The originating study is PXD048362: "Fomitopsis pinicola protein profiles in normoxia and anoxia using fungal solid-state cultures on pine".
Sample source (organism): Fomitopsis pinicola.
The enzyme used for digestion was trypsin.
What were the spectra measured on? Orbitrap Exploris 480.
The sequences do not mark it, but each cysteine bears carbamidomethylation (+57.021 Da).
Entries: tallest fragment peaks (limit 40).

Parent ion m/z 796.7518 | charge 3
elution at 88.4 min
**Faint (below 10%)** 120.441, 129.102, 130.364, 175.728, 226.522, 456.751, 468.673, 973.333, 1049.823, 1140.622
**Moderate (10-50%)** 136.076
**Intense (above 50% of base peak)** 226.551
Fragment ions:
129.102	y(1)-H2O
136.076	imm. Y
456.751	b(9)^2+
1140.622	b(11)
Best match: RAGTNVLEAIDYLDDGSPIQLK - 60%
Observed mass: 2387.234 Da